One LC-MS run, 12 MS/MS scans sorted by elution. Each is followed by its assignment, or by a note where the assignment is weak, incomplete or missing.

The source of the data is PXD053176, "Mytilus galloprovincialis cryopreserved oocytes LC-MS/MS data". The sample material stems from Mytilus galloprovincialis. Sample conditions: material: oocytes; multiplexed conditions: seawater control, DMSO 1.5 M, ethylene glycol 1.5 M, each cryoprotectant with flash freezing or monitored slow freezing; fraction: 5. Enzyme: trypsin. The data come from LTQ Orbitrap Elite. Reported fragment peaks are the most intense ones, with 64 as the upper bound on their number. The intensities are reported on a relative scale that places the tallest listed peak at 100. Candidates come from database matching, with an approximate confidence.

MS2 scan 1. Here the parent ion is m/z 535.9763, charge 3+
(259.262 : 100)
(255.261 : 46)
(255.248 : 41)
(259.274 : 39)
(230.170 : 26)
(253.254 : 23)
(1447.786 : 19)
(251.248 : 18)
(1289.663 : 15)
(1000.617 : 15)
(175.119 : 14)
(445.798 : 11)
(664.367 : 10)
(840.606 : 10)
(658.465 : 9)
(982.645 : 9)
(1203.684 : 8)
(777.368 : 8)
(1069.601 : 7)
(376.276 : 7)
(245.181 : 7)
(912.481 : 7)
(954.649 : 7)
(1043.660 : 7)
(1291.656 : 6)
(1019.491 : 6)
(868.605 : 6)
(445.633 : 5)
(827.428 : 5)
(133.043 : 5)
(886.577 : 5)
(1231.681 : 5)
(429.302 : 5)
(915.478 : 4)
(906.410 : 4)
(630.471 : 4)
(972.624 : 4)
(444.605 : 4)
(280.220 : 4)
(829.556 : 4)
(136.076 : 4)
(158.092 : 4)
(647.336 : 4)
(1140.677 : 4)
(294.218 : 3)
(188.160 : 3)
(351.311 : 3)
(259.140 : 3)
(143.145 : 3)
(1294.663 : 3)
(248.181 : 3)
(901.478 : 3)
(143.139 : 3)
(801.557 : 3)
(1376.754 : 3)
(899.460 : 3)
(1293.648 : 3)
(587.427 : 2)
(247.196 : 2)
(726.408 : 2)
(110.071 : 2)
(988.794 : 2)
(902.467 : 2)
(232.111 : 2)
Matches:
1. [TMT6plex]-K[TMT6plex]LEGNAC[Carbamidomethyl]VTR	0.90
Modifications: a TMT 6/10/11-plex tag on the N-terminus, a TMT 6/10/11-plex tag on K1 and carbamidomethylation on C7; Elemental formula: C62[13C]8H122N18[15N]2O20S; Calculated mass: 1604.9074 Da; Matched intensity: 18%; Protein's organism: Mytilus galloprovincialis
Fragment ions:
* 175.119 = y1
* 777.368 = y7
* 906.410 = y8
* 1019.491 = y9
* 587.427 = b1
* 294.218 = b1^2+
* 829.556 = b3
* 886.577 = b4
* 1000.617 = b5
* 1231.681 = b7
* 158.092 = y1-NH3
* 259.140 = y2-NH3
* 801.557 = a3
* 972.624 = a5
* 133.043 = imm(C(cam))
* 230.170 = intact tag

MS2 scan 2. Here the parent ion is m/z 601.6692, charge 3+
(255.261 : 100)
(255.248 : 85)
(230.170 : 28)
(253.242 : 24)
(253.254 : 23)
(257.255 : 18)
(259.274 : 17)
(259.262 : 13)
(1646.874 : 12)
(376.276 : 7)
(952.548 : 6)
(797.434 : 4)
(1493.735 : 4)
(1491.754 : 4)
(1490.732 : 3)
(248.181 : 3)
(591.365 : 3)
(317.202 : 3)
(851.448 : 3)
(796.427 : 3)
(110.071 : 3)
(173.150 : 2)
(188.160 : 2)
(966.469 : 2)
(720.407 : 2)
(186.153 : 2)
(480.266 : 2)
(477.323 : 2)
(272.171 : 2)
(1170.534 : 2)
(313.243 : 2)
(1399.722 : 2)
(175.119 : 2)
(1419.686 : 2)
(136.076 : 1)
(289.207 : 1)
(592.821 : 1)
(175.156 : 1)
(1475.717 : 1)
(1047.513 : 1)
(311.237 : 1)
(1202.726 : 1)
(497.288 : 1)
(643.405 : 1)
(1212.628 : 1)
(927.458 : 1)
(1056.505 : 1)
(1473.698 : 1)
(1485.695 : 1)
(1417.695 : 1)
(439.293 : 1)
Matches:
1. [TMT6plex]-SYK[TMT6plex]DMENTK[TMT6plex]	0.90
Modifications: a TMT 6/10/11-plex tag on the N-terminus, a TMT 6/10/11-plex tag on K3 and a TMT 6/10/11-plex tag on K9; Elemental formula: C70[13C]12H134N15[15N]3O24S; Calculated mass: 1801.9853 Da; Matched intensity: 15%; Protein's organism: Mytilus galloprovincialis
Fragment ions:
* 376.276 = y1
* 477.323 = y2
* 591.365 = y3
* 720.407 = y4
* 851.448 = y5
* 966.469 = y6
* 317.202 = b1
* 480.266 = b2
* 952.548 = b4
* 1212.628 = b6
* 289.207 = a1
* 136.076 = imm(Y)
* 230.170 = intact tag

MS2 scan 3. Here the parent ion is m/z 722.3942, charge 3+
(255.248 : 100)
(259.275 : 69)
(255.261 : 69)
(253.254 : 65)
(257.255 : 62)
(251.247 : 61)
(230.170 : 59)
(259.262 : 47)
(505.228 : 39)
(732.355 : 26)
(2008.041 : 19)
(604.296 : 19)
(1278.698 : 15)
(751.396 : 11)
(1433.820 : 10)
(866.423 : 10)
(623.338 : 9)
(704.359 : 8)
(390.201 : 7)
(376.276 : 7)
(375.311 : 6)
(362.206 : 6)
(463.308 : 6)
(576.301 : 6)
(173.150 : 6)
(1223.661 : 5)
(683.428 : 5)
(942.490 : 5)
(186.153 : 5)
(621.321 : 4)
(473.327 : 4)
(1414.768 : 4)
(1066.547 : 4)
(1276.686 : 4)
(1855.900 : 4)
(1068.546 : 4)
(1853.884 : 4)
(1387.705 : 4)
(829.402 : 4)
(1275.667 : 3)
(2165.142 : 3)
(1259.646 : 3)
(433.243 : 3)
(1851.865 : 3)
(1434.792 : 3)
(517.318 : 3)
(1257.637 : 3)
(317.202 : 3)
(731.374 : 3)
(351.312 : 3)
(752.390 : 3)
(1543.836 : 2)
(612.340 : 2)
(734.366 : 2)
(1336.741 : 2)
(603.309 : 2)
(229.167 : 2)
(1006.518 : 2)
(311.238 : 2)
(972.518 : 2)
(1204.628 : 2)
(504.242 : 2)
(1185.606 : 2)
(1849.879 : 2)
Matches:
1. [TMT6plex]-C[Carbamidomethyl]N[Deamidated]VQPIK[TMT6plex]DQC[Carbamidomethyl]SK[TMT6plex]	0.99
Modifications: a TMT 6/10/11-plex tag on the N-terminus, carbamidomethylation on C1, deamidation on N2, a TMT 6/10/11-plex tag on K7, carbamidomethylation on C10 and a TMT 6/10/11-plex tag on K12; Elemental formula: C83[13C]12H160N21[15N]3O28S2; Calculated mass: 2164.1589 Da; Matched intensity: 28%; Protein's organism: Mytilus galloprovincialis
Fragment ions:
* 376.276 = y1
* 463.308 = y2
* 623.338 = y3
* 751.396 = y4
* 866.423 = y5
* 612.340 = y6^2+
* 1433.820 = y8
* 390.201 = b1
* 505.228 = b2
* 604.296 = b3
* 732.355 = b4
* 829.402 = b5
* 942.490 = b6
* 1414.768 = b8
* 734.366 = y4-NH3
* 362.206 = a1
* 576.301 = a3
* 704.359 = a4
* 683.428 = PIK[TMT6plex]D internal
* 230.170 = intact tag

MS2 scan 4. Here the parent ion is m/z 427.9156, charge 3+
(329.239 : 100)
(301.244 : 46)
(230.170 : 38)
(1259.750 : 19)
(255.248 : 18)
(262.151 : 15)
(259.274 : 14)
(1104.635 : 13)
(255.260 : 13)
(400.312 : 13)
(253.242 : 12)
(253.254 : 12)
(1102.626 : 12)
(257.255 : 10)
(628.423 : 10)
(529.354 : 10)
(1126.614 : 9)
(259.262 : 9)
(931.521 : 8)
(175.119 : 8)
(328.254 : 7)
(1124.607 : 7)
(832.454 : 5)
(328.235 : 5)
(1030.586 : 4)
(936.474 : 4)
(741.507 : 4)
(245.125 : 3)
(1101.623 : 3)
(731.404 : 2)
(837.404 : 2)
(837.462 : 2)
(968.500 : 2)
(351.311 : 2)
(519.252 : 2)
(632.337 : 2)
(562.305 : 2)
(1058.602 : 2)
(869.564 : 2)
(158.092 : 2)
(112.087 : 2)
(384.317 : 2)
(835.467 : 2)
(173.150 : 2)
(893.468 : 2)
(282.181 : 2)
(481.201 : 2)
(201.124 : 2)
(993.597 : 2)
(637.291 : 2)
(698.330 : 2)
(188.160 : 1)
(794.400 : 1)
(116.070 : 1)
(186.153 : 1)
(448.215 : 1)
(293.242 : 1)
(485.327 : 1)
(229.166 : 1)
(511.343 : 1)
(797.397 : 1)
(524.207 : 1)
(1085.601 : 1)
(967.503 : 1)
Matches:
1. [TMT6plex]-VVTVIAGESR + a sodium ion in place of a proton (+21.982 Da) (site open)	0.90
Protein's organism: Mytilus galloprovincialis
Fragment ions:
* 175.119 = y1
* 262.151 = y2
* 329.239 = b1
* 529.354 = b3
* 628.423 = b4
* 741.507 = b5
* 869.564 = b7
* 158.092 = y1-NH3
* 245.125 = y2-NH3
* 524.207 = y5-NH3
* 637.291 = y6-NH3
* 837.404 = y8-NH3
* 936.474 = y9-NH3
* 511.343 = b3-H2O
* 301.244 = a1
* 400.312 = a2
* 201.124 = VT internal
* 112.087 = imm(R-NH3)
* 230.170 = intact tag

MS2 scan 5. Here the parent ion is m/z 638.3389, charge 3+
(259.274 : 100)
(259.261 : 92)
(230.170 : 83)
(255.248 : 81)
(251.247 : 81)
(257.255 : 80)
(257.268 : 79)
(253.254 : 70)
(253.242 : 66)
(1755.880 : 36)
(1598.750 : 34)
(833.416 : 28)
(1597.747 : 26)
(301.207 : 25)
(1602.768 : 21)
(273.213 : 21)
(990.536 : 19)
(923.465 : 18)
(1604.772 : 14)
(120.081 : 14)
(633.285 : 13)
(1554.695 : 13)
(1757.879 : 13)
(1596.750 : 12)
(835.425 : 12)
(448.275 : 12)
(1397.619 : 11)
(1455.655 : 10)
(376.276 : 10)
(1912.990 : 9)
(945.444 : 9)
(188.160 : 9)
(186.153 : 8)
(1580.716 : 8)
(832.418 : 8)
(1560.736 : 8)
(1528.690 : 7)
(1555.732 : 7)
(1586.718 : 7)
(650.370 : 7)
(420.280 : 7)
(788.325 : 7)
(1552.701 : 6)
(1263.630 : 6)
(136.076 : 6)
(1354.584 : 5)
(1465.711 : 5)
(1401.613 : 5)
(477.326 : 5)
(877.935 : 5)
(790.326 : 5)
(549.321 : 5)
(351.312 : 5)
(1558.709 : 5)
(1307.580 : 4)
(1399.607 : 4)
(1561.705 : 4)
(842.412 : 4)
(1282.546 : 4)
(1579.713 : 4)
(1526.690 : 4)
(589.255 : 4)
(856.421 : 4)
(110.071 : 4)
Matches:
1. [TMT6plex]-AFTTSADITYNTK[TMT6plex] with a sodium ion in place of a proton (+21.982 Da); the site is not settled	0.40
2. another sequence or form	0.60
Fragment ions:
* 376.276 = y1
* 477.326 = y2
* 1263.630 = y9
* 1465.711 = y11
* 301.207 = b1
* 448.275 = b2
* 549.321 = b3
* 650.370 = b4
* 945.444 = b7
* 273.213 = a1
* 420.280 = a2
* 1912.990 = precursor
* 120.081 = imm(F)
* 136.076 = imm(Y)
* 230.170 = intact tag

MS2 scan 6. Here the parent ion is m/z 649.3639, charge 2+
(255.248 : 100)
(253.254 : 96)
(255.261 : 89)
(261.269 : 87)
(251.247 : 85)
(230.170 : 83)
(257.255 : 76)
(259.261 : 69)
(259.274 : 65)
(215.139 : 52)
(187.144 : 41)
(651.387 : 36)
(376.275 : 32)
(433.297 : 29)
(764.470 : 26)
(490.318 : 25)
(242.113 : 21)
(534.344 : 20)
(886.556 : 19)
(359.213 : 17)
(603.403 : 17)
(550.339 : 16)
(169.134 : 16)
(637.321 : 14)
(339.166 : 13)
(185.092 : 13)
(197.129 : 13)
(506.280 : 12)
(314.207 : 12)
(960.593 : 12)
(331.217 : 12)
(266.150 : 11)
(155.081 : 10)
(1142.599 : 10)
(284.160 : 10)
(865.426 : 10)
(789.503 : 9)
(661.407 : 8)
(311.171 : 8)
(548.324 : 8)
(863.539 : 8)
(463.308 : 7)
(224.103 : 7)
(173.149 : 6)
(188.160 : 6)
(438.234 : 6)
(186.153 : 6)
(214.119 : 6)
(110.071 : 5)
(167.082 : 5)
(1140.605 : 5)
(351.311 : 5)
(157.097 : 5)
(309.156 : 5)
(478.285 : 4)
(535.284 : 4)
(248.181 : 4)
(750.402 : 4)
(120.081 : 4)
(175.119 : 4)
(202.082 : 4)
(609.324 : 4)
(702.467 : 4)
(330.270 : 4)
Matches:
1. [TMT6plex]-EFMLN[Deamidated]GK[TMT6plex]	0.85
2. another sequence or form	0.15
Modifications: a TMT 6/10/11-plex tag on the N-terminus, deamidation on N5 and a TMT 6/10/11-plex tag on K7; Elemental formula: C53[13C]8H98N10[15N]2O16S; Calculated mass: 1296.7154 Da; Matched intensity: 17%; Protein's organism: Mytilus galloprovincialis
Fragment ions:
* 376.275 = y1
* 433.297 = y2
* 548.324 = y3
* 661.407 = y4
* 359.213 = b1
* 506.280 = b2
* 637.321 = b3
* 750.402 = b4
* 865.426 = b5
* 331.217 = a1
* 478.285 = a2
* 609.324 = a3
* 120.081 = imm(F)
* 230.170 = intact tag

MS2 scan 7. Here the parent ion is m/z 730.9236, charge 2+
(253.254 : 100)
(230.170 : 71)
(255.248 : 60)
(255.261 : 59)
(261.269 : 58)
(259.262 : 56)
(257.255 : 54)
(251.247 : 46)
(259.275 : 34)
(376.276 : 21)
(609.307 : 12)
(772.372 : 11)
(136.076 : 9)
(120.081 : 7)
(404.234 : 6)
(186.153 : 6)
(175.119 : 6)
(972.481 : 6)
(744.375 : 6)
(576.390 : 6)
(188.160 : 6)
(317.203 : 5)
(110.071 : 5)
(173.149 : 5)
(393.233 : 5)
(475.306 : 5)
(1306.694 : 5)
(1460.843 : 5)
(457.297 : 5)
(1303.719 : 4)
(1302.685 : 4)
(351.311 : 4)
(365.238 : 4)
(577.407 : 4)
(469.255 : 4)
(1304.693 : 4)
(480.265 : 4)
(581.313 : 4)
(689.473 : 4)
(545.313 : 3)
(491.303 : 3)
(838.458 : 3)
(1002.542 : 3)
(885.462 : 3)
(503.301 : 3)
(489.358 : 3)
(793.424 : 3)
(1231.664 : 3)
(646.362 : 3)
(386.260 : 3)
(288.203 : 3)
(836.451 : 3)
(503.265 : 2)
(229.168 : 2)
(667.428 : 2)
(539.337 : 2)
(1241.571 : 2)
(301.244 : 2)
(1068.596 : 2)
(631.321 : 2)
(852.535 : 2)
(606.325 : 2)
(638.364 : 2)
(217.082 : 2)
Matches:
1. [TMT6plex]-YSEYLSIK[TMT6plex]	0.90
Modifications: a TMT 6/10/11-plex tag on the N-terminus and a TMT 6/10/11-plex tag on K8; Elemental formula: C63[13C]8H111N11[15N]2O19; Calculated mass: 1459.8328 Da; Matched intensity: 23%; Protein's organism: Mytilus galloprovincialis
Fragment ions:
* 376.276 = y1
* 489.358 = y2
* 576.390 = y3
* 689.473 = y4
* 852.535 = y5
* 491.303 = y6^2+
* 1068.596 = y7
* 393.233 = b1
* 480.265 = b2
* 609.307 = b3
* 772.372 = b4
* 885.462 = b5
* 972.481 = b6
* 365.238 = a1
* 581.313 = a3
* 744.375 = a4
* 1460.843 = precursor
* 136.076 = imm(Y)
* 230.170 = intact tag

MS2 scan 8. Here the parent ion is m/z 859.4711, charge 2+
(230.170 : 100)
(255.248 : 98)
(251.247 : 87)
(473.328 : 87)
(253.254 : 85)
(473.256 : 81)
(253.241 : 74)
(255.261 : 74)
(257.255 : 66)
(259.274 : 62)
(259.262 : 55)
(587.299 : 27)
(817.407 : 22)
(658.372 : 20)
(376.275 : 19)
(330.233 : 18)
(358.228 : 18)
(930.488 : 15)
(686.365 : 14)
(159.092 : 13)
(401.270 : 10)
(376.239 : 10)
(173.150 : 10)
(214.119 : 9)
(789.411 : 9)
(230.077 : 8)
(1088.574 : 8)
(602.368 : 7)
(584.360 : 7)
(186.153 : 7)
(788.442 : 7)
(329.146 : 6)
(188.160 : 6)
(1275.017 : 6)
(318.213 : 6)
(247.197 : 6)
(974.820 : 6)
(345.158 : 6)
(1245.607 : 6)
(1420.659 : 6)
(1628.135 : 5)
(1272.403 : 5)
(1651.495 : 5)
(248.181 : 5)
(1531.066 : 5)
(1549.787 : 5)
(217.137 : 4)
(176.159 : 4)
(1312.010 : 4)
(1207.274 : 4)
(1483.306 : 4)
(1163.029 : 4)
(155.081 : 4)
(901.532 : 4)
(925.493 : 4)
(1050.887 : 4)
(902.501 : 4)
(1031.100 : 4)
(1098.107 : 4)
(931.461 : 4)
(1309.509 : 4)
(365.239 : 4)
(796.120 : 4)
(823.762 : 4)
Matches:
1. [TMT6plex]-QN[Deamidated]NVMLWEPK[TMT6plex]	0.99
Modifications: a TMT 6/10/11-plex tag on the N-terminus, deamidation on N2 and a TMT 6/10/11-plex tag on K10; Elemental formula: C72[13C]8H126N16[15N]2O21S; Calculated mass: 1716.9275 Da; Matched intensity: 38%; Protein's organism: Mytilus galloprovincialis
Fragment ions:
* 376.275 = y1
* 473.328 = y2
* 602.368 = y3
* 788.442 = y4
* 901.532 = y5
* 358.228 = b1
* 473.256 = b2
* 587.299 = b3
* 686.365 = b4
* 817.407 = b5
* 930.488 = b6
* 1245.607 = b8
* 584.360 = y3-H2O
* 330.233 = a1
* 658.372 = a4
* 789.411 = a5
* 329.146 = N[Deamidated]NV internal
* 345.158 = NVM internal
* 159.092 = imm(W)
* 230.170 = intact tag

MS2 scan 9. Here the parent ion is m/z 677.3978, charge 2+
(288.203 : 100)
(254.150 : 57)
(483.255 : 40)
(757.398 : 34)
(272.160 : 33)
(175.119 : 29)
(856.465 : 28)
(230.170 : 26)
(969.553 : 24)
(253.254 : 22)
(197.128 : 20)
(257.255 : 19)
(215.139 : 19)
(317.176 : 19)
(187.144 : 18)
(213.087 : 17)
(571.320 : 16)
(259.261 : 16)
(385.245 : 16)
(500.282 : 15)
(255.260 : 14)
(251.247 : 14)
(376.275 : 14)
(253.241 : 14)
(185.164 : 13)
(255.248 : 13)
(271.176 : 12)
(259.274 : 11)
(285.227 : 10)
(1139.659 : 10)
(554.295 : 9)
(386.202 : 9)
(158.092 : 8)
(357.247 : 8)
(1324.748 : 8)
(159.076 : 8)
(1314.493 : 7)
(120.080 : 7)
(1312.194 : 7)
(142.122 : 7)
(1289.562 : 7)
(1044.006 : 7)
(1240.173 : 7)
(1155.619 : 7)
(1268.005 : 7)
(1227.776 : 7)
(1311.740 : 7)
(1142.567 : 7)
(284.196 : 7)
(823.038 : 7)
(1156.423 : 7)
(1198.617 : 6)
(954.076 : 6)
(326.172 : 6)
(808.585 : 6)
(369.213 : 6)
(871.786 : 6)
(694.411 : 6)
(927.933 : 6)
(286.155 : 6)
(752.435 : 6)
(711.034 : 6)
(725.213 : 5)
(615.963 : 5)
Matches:
1. ITGILVWAPDIR	0.99
Modifications: none; Elemental formula: C64H104N16O16; Calculated mass: 1352.7816 Da; Matched intensity: 59%; Protein's organism: Mytilus galloprovincialis
Fragment ions:
* 175.119 = y1
* 288.203 = y2
* 500.282 = y4
* 571.320 = y5
* 757.398 = y6
* 856.465 = y7
* 969.553 = y8
* 1139.659 = y10
* 215.139 = b2
* 272.160 = b3
* 385.245 = b4
* 158.092 = y1-NH3
* 271.176 = y2-NH3
* 386.202 = y3-NH3
* 483.255 = y4-NH3
* 554.295 = y5-NH3
* 197.128 = b2-H2O
* 254.150 = b3-H2O
* 187.144 = a2
* 357.247 = a4
* 159.076 = TG internal
* 213.087 = PD internal
* 284.196 = GIL internal
* 286.155 = VW internal
* 326.172 = PDI internal

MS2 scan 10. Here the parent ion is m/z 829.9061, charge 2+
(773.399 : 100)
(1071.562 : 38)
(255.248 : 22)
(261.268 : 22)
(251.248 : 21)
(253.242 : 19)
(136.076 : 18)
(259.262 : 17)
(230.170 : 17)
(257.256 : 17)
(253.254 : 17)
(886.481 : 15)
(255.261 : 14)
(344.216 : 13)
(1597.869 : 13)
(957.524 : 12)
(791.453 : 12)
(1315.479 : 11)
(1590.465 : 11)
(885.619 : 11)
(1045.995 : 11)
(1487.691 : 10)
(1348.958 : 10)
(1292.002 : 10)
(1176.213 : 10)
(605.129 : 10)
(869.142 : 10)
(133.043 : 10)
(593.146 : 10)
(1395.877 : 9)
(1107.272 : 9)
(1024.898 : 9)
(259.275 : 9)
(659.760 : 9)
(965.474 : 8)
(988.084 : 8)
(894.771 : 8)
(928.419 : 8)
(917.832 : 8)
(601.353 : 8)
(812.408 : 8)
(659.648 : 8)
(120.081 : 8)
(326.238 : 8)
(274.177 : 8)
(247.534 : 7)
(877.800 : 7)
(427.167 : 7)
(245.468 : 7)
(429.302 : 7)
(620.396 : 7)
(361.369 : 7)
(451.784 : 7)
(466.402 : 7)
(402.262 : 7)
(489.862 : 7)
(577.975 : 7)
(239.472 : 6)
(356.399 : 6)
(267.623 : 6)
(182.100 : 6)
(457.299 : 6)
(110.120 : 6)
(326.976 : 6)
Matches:
1. [TMT6plex]-NIGSGDIANYVC[Carbamidomethyl]F	0.99
Modifications: a TMT 6/10/11-plex tag on the N-terminus and carbamidomethylation on C12; Elemental formula: C70[13C]4H112N17[15N]O23S; Calculated mass: 1657.7973 Da; Matched intensity: 33%; Protein's organism: Mytilus galloprovincialis
Fragment ions:
* 344.216 = b1
* 457.299 = b2
* 601.353 = b4
* 773.399 = b6
* 886.481 = b7
* 957.524 = b8
* 1071.562 = b9
* 429.302 = a2
* 120.081 = imm(F)
* 133.043 = imm(C(cam))
* 136.076 = imm(Y)
* 230.170 = intact tag

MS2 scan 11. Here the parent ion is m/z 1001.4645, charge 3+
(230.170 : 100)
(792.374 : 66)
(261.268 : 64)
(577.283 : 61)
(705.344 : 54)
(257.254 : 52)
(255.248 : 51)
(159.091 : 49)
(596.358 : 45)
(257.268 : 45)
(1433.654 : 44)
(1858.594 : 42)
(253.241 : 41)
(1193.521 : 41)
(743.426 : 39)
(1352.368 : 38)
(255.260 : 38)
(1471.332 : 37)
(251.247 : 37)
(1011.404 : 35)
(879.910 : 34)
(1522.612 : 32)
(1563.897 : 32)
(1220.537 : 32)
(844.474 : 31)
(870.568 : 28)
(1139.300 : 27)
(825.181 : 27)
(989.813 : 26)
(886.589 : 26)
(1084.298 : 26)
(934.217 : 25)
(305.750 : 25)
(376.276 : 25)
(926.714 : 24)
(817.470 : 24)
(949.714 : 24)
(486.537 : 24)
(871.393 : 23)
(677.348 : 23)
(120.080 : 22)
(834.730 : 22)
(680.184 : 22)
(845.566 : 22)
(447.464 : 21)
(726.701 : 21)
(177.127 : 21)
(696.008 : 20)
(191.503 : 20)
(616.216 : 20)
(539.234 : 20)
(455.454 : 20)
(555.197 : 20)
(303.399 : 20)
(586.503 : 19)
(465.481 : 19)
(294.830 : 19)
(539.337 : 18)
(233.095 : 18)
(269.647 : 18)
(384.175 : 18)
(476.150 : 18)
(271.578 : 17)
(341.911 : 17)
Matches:
1. [TMT6plex]-MSEQSADNQMFWN[Deamidated]MDITFGYK[TMT6plex]	0.85
2. another sequence or form	0.15
Modifications: a TMT 6/10/11-plex tag on the N-terminus, deamidation on N13 and a TMT 6/10/11-plex tag on K21; Elemental formula: C127[13C]8H198N28[15N]2O41S3; Calculated mass: 3001.3702 Da; Matched intensity: 28%; Protein's organism: Mytilus galloprovincialis
Fragment ions:
* 376.276 = y1
* 539.337 = y2
* 596.358 = y3
* 743.426 = y4
* 844.474 = y5
* 577.283 = b3
* 705.344 = b4
* 792.374 = b5
* 1220.537 = b9
* 677.348 = a4
* 120.080 = imm(F)
* 159.091 = imm(W)
* 230.170 = intact tag

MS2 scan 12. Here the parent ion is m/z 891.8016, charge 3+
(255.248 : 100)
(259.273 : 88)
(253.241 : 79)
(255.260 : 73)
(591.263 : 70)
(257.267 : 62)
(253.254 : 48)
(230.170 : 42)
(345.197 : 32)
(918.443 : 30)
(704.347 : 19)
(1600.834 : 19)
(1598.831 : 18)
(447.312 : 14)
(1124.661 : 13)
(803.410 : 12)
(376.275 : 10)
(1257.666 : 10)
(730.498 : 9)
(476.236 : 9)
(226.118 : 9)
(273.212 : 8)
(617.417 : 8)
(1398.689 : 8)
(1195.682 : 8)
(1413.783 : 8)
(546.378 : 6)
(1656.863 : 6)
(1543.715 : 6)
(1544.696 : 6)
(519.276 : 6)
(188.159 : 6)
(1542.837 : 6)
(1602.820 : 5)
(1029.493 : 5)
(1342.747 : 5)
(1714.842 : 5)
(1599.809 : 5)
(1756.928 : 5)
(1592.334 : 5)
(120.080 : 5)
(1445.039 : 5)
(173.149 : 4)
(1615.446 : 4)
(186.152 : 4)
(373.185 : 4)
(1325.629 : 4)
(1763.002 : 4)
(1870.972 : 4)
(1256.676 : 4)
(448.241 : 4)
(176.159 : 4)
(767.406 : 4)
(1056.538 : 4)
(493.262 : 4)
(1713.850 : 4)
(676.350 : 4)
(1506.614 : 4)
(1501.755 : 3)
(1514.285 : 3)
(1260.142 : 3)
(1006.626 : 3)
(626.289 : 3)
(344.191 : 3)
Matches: unidentified